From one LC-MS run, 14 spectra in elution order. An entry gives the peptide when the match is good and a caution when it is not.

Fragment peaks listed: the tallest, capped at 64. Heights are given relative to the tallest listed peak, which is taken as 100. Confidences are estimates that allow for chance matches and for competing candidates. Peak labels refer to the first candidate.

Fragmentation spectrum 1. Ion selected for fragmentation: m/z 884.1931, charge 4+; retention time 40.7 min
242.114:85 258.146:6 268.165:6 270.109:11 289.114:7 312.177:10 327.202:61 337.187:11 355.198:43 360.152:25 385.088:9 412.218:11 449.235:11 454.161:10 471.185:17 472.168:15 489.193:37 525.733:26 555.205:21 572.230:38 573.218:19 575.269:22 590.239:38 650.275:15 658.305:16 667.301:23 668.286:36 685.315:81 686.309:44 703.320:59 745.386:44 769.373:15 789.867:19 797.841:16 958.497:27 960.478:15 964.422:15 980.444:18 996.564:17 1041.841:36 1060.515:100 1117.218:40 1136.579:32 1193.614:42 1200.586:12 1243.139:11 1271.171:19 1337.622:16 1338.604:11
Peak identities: y2+ +HR at 312.177; y3+ +H at 449.235; y6+ +PAQ at 745.386; y10+ at 1200.586; y16++ at 958.497; y19++ +QDL at 1136.579; y22++ +GVI at 1271.171; y26+++ at 960.478; y30+++ at 1060.515; y32+++ +GL at 1117.218; b3+ +SPG at 242.114; b4+ +L at 355.198; b5+ +G at 412.218; b13++ at 525.733; b14++ +V at 575.269; b4-H2O+ at 337.187; a4+ at 327.202; internal PGL at 268.165
Ranking:
1) SPGLGGGEGGSHGVIQDLSLLHQHAQQQPAQHHR (very likely, 90%)
PTMs: none; Backbone bonds with an ion: 14 of 33; Protein match: Zinc finger protein 281 (Znf281, Q99LI5); Residues whose order the peaks leave open: S1-P2, G6-E8, G9-H12, Q16-L18, S19-H24, A25-Q28, P29-Q31, H33-R34

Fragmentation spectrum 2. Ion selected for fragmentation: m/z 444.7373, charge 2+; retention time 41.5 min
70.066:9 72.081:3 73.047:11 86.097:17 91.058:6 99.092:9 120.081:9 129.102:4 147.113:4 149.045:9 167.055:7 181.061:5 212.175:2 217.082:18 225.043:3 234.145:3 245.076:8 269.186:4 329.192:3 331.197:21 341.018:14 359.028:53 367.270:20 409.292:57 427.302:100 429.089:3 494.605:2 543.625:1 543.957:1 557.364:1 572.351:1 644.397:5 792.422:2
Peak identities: y1+ +K at 147.113; y2+ +S at 234.145; y3+ +P at 331.197; y5+ +LL at 557.364; y6+ +S at 644.397; b2+ +DE at 245.076; y1-H2O+ at 129.102; a2+ at 217.082; imm(P) at 70.066; imm(L/I) at 86.097
Ranking:
1) DESLLPSK (near certain, 99%)
PTMs: none; Backbone bonds with an ion: 5 of 7; Protein match: Targeting protein for Xklp2 (Tpx2, A2APB8); Residues whose order the peaks leave open: D1-E2

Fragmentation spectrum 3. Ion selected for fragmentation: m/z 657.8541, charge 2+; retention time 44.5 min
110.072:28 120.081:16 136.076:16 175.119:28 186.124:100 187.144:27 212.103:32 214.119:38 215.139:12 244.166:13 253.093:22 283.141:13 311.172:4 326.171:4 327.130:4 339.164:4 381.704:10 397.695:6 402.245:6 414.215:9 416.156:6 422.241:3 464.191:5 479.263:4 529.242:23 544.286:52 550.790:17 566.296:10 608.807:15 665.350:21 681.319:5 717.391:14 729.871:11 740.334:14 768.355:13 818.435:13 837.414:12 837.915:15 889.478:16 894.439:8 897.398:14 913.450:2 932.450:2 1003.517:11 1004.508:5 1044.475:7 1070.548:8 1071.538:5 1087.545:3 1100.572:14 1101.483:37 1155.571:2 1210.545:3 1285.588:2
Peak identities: y1+ +R at 175.119; y3+ +NI at 402.245; y6+ +TVD at 717.391; y7+ +T at 818.435; y8+ +A at 889.478; y9+ +N at 1003.517; y10+ +P at 1100.572; y10++ at 550.790; b2+ +TL at 215.139; b5-H2O+ at 479.263; a2+ at 187.144; internal PNA at 283.141
Ranking:
1) TLPNATTVDNIR (near certain, 99%)
PTMs: none; Backbone bonds with an ion: 7 of 11; Protein match: DNA mismatch repair protein Mlh1 (Mlh1, Q9JK91); Residues whose order the peaks leave open: T1-L2, T7-D9, N10-I11
Another precursor seems to contribute: NVGFESDSGGAFK, charge 2, m/z 657.80; its peaks: b2+ at 214.119; y4+ at 422.241; y6+ at 566.296; y7+ at 681.319; y8+ at 768.355; y9+ at 897.398; y11+ at 1101.483

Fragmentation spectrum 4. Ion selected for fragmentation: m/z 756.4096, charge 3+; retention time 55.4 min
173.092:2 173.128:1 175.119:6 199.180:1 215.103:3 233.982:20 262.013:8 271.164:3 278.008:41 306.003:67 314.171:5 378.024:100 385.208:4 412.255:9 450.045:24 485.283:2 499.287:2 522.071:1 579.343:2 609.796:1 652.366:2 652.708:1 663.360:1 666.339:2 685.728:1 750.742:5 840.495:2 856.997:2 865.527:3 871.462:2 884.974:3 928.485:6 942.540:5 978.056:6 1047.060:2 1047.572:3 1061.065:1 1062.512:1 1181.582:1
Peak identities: y4+ at 412.255; y5+ +S at 499.287; b4++ at 271.164; b10++ at 609.796; b11++ +L at 666.339; b15++ at 884.974; b16++ +S at 928.485; b19++ +PPA at 1061.065; y19-H2O++ at 1047.060
Ranking:
1) RRLDSENSPYLNLPISPPAK (very likely, 90%)
PTMs: none; Backbone bonds with an ion: 6 of 19; Protein match: Steroid hormone receptor ERR2 (Esrrb, Q61539); Residues whose order the peaks leave open: R1-D4, S5-Y10, N12-I15, P17-A19

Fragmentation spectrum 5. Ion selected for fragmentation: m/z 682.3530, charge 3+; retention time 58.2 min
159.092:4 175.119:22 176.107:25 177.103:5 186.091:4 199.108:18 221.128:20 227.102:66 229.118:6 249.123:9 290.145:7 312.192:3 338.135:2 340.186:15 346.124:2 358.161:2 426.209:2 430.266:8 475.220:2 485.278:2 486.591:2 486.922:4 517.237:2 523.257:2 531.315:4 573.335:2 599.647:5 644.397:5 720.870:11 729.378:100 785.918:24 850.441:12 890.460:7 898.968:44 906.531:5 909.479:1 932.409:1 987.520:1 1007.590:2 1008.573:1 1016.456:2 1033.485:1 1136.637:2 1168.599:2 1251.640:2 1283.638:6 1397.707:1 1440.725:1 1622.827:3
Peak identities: y1+ +R at 175.119; y2+ +D at 290.145; y8+ at 1033.485; y12++ at 729.378; y13++ +I at 785.918; y14++ +E at 850.441; y15++ +P at 898.968; y15+++ at 599.647; b2+ +FT at 249.123; b4+ +PE at 475.220; y8-NH3+ at 1016.456; y12-NH3+ at 1440.725; y12-NH3++ at 720.870; y15-NH3++ at 890.460; a2+ at 221.128; internal TP at 199.108; internal PE at 227.102; internal IPT at 312.192; internal PEI at 340.186
Ranking:
1) FTPEIPTLLYHGTREDR (very likely, 90%)
PTMs: none; Backbone bonds with an ion: 7 of 16; Protein match: Lymphocyte-specific helicase (Hells, Q60848); Residues whose order the peaks leave open: F1-T2, P6-L9, Y10-E15

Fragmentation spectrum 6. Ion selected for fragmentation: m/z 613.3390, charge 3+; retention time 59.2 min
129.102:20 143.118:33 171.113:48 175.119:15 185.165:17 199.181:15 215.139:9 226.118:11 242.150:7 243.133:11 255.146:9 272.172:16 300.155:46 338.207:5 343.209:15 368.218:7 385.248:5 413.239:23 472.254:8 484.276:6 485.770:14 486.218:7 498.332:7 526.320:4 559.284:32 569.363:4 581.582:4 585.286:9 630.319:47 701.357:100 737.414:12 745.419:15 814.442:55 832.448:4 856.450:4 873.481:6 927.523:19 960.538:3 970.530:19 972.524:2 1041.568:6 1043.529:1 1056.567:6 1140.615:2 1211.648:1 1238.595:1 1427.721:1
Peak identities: y1+ +R at 175.119; y6+ at 745.419; y7+ +Q at 873.481; y8+ +P at 970.530; y8++ at 485.770; y9+ +A at 1041.568; y7-NH3+ at 856.450; a2+ at 185.165
Ranking:
1) LVPTSEAVAPQSQELLR (very likely, 90%)
PTMs: none; Backbone bonds with an ion: 5 of 16; Protein match: HAUS augmin-like complex subunit 5 (Haus5, Q9D786); Residues whose order the peaks leave open: L1-V8, S12-L16

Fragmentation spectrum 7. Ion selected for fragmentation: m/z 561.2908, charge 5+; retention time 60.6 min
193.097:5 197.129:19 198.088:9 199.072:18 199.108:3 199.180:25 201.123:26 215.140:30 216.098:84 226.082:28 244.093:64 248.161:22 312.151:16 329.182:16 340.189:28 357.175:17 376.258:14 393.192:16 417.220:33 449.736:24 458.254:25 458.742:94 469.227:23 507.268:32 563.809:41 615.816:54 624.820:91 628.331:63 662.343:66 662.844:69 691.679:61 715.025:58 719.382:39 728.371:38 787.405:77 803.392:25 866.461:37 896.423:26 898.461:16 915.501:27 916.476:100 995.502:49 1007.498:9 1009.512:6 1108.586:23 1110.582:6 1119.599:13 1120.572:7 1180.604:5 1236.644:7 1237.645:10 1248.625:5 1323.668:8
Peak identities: y3+ +QNR at 417.220; y6+ +EQI at 787.405; y7+ +K at 915.501; y7++ at 458.254; y9+ +GF at 1119.599; y10+ +E at 1248.625; y10++ at 624.820; b7+ at 803.392; b8+ +L at 916.476; b8++ at 458.742; b9++ +P at 507.268; b10++ +L at 563.809; b11++ +E at 628.331; b13++ +EA at 728.371; y10-H2O++ at 615.816; b7-H2O++ at 393.192; b8-H2O+ at 898.461; b8-H2O++ at 449.736; b11-H2O+ at 1237.645; internal PLE at 340.189; internal PLEE at 469.227
Ranking:
1) EHRGHSVLPLEEAVEGFKEQIQNR (very likely, 90%)
PTMs: none; Backbone bonds with an ion: 11 of 23; Protein match: Zinc finger protein RFP (Trim27, Q62158); Residues whose order the peaks leave open: E1-V7, E12-A13, G16-F17, E19-I21, Q22-R24
Another precursor seems to contribute: NEISGALEDDFLKTK, charge 3, m/z 560.62; its peaks: b2+ at 244.093; y2+ at 248.161; b3+ at 357.175; y3+ at 376.258; y7+ at 866.461; y8+ at 995.502; y9+ at 1108.586; y11+ at 1236.644

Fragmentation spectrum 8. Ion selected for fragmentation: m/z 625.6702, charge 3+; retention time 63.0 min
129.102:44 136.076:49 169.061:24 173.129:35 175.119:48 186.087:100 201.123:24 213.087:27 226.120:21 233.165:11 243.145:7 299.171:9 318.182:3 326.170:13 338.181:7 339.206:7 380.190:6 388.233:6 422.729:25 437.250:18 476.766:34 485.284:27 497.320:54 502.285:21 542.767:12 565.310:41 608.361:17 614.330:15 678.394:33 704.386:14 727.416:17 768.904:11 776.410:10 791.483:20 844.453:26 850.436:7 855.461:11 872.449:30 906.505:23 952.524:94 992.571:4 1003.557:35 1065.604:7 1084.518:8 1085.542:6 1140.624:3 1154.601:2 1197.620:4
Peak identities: y1+ +R at 175.119; y3+ +YV at 437.250; y4+ +Q at 565.310; y5+ +L at 678.394; y6+ +L at 791.483; y7+ +D at 906.505; y8+ +P at 1003.557; y8++ at 502.285; b6++ at 380.190; b7+ +L at 872.449; b9+ +PD at 1084.518; b9++ at 542.767; b10+ +L at 1197.620; a7+ at 844.453; internal LPD at 326.170; imm(Y) at 136.076
Ranking:
1) KEREESLPDLLQYVR (near certain, 99%)
PTMs: none; Backbone bonds with an ion: 8 of 14; Protein match: Kelch-like protein 12 (Klhl12, Q8BZM0); Residues whose order the peaks leave open: K1-S6, Y13-V14

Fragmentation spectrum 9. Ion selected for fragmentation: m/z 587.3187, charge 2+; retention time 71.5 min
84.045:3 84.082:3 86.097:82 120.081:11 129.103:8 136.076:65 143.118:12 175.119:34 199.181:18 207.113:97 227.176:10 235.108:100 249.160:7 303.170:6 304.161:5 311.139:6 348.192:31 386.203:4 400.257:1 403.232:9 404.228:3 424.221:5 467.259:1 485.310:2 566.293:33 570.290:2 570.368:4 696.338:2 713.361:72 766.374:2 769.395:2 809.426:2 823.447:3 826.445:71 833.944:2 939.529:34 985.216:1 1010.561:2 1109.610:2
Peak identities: y1+ +R at 175.119; y2+ +E at 304.161; y3+ +V at 403.232; y4+ +Y at 566.293; y5+ +F at 713.361; y6+ +L at 826.445; y7+ +I at 939.529; b2+ +AY at 235.108; b3+ +I at 348.192; y3-NH3+ at 386.203; y5-NH3+ at 696.338; y6-NH3+ at 809.426; a2+ at 207.113; internal IL-CO at 199.181; internal IL at 227.176; internal FY at 311.139; internal LFY at 424.221; imm(E-H2O) at 84.045; imm(L/I) at 86.097; imm(F) at 120.081; imm(Y) at 136.076
Ranking:
1) AYILFYVER (near certain, 99%)
PTMs: none; Backbone bonds with an ion: 7 of 8; Protein match: Ubiquitin carboxyl-terminal hydrolase 3 (Usp3, Q91W36); Residues whose order the peaks leave open: A1-Y2
Another precursor seems to contribute: AVEAAQLAEDLKVQLEHVQTR, charge 4, m/z 587.82; its peaks: y3+ at 404.228; b6+ at 570.290; y6+ at 769.395; y9+ at 1109.610

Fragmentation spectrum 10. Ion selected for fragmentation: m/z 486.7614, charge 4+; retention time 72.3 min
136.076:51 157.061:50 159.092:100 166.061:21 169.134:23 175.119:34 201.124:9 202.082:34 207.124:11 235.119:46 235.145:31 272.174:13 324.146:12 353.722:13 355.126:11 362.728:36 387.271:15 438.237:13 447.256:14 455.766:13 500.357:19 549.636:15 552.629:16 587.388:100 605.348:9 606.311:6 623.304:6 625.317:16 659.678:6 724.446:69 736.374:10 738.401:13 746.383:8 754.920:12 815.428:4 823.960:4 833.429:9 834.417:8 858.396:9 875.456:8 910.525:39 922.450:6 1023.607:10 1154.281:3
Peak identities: y1+ +R at 175.119; y3+ +VI at 387.271; y4+ +I at 500.357; y5+ +S at 587.388; y6+ +H at 724.446; y6++ at 362.728; y7+ +W at 910.525; y7++ at 455.766; y8+ +L at 1023.607; y9++ +W at 605.348; y12++ +GIE at 754.920; b2+ +SN at 202.082; y6-H2O++ at 353.722; y7-NH3++ at 447.256; internal SI at 201.124; internal PH-CO at 207.124; internal PH at 235.119; internal WH at 324.146; imm(W) at 159.092
Ranking:
1) SNPHGIEWLWHSIVIR (near certain, 99%)
PTMs: none; Backbone bonds with an ion: 10 of 15; Protein match: Plakophilin-2 (Pkp2, Q9CQ73); Residues whose order the peaks leave open: S1-N2, P3-H4, G5-E7, V14-I15

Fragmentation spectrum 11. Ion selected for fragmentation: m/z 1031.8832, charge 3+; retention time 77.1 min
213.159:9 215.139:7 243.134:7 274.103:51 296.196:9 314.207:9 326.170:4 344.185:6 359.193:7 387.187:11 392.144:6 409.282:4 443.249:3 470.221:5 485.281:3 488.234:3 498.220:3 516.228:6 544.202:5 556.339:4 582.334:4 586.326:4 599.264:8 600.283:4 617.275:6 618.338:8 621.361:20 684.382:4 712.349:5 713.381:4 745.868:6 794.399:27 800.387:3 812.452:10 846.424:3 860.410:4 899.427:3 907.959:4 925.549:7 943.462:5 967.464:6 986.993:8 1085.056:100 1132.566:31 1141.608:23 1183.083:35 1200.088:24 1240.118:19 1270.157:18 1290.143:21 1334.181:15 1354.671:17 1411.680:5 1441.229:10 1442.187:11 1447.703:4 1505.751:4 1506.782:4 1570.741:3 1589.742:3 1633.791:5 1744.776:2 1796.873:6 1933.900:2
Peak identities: y5+ at 618.338; y13++ at 745.868; y14++ +P at 794.399; y16++ +NL at 907.959; y17++ +A at 943.462; y18++ +S at 986.993; y20++ +PV at 1085.056; y21++ +L at 1141.608; y24++ +EQQ at 1334.181; y26++ +TL at 1441.229; b2+ +VI at 213.159; b3+ +T at 314.207; b5+ +LE at 556.339; b6+ +Q at 684.382; b7+ +Q at 812.452; b8+ +L at 925.549; y14-NH3+ at 1570.741; y16-H2O+ at 1796.873; b3-H2O+ at 296.196; b4-H2O+ at 409.282
Ranking:
1) VITLEQQLPVSANLPPGYLNVNDAESRR (very likely, 90%)
PTMs: none; Backbone bonds with an ion: 13 of 27; Protein match: Dedicator of cytokinesis protein 11 (Dock11, A2AF47); Residues whose order the peaks leave open: V1-I2, P9-V10, N13-L14, P16-D23, A24-R28

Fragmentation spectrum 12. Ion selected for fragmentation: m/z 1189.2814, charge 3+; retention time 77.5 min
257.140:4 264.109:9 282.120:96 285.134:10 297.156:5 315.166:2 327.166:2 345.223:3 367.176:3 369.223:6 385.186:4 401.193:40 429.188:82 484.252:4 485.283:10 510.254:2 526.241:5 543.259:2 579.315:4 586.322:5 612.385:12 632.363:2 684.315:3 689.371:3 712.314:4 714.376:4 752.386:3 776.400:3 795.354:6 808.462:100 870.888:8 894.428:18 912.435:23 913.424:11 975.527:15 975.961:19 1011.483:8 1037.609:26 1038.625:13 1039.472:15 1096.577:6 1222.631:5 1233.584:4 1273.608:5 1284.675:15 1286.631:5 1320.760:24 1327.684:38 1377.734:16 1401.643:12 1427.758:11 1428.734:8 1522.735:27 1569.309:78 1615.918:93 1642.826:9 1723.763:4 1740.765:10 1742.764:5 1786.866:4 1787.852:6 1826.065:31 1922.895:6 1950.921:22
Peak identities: y3+ +AVR at 345.223; y6+ +PGL at 612.385; y10+ at 1037.609; y13+ +PSV at 1320.760; y16+ +PPT at 1615.918; y16++ at 808.462; y18+ +PL at 1826.065; y25++ at 1327.684; y27++ +TV at 1427.758; y29++ +PW at 1569.309; b3+ +SGH at 282.120; b4+ +F at 429.188; b5+ +P at 526.241; b6+ +W at 712.314; b8+ +TV at 912.435; b15+ at 1740.765; b15++ at 870.888; b17+ +PL at 1950.921; b17++ at 975.961; b3-H2O+ at 264.109; b7-H2O+ at 795.354; b8-H2O+ at 894.428; b15-NH3+ at 1723.763; a4+ at 401.193; internal HF-CO at 257.140; internal HF at 285.134; internal PWT-H2O at 367.176; internal PWT at 385.186; internal PWTV at 484.252; internal PPTPSV at 579.315
Ranking:
1) SGHFPWTVPSQEYSHPLPPTPSVPQSLPGLAVR (very likely, 90%)
PTMs: none; Backbone bonds with an ion: 11 of 32; Protein match: E3 ubiquitin-protein ligase TRIM8 (Trim8, Q99PJ2); Residues whose order the peaks leave open: S1-H3, T7-V8, P9-H15, P16-L17, P18-T20, P21-V23, P24-L27, P28-L30, A31-R33

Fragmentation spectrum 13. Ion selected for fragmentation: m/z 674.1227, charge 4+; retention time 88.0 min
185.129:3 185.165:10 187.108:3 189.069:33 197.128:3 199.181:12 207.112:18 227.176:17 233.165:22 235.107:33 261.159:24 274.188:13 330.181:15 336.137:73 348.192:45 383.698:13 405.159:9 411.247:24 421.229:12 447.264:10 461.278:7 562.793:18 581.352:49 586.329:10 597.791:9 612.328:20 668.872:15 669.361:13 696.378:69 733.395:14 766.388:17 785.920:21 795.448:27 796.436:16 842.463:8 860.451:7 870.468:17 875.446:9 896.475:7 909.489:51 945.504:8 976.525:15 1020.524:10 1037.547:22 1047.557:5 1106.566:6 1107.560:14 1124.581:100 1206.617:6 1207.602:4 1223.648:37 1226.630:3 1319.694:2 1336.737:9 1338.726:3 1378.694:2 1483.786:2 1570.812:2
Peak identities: y6+ at 766.388; y6++ at 383.698; y8+ +PL at 976.525; y9+ +A at 1047.557; y15++ at 842.463; b2+ +LL at 227.176; a2+ at 199.181
Ranking:
1) LLLPGTGSRDPPSELLAPLPPYFSR (toss-up, 60%)
2) other (toss-up, 40%)
Another precursor seems to contribute: MGFLSFLVSQNVDGLHVR, charge 3, m/z 673.69; its peaks: b2+ at 189.069; y2+ at 274.188; b3+ at 336.137; y3+ at 411.247; y5+ at 581.352; y6+ at 696.378; y7+ at 795.448; y8+ at 909.489; y9+ at 1037.547; y10+ at 1124.581; y11+ at 1223.648; y12+ at 1336.737

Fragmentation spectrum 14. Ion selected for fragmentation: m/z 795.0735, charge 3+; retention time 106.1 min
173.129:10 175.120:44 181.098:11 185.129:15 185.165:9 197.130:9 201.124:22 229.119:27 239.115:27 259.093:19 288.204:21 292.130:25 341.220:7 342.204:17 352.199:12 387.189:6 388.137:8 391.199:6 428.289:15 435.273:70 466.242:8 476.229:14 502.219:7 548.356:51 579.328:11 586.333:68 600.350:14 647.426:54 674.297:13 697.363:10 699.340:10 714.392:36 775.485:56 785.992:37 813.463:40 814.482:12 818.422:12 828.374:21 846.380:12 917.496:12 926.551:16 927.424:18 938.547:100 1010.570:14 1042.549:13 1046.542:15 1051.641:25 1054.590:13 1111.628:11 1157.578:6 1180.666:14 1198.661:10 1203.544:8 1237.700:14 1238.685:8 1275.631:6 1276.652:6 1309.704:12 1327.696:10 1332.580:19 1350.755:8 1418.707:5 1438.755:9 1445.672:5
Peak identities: y1+ +R at 175.120; y2+ +L at 288.204; y3+ +F at 435.273; y4+ +L at 548.356; y5+ +V at 647.426; y6+ +Q at 775.485; y7+ +Y at 938.547; y8+ +I at 1051.641; y9+ +E at 1180.666; y10+ +E at 1309.704; y11+ +E at 1438.755; b4+ at 387.189; b5+ +D at 502.219; b7+ +TA at 674.297; b9+ +AT at 846.380; b12+ +VEE at 1203.544; b13+ +E at 1332.580; b14+ +I at 1445.672; b9-H2O+ at 828.374; internal TV-CO at 173.129; internal TV at 201.124; internal VE at 229.119; internal EE at 259.093; internal YQ at 292.130; internal QVL at 341.220; internal EEE at 388.137; internal YQV at 391.199
Ranking:
1) LGDTDTAATVEEEIYQVLFLR (near certain, 99%)
PTMs: none; Backbone bonds with an ion: 15 of 20; Protein match: MPN domain-containing protein (Mpnd, Q3TV65); Residues whose order the peaks leave open: L1-T4, T6-A7, A8-T9

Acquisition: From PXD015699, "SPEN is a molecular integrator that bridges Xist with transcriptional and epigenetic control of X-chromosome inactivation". The sample was sourced from Mus musculus. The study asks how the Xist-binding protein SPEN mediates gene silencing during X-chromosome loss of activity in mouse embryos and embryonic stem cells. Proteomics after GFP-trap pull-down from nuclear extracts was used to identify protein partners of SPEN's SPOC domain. Sample conditions: material: nuclear extract; extract: GFP-trap immunoprecipitate. Digest: trypsin. Fragmentation by HCD; spectra measured on Q Exactive HF-X.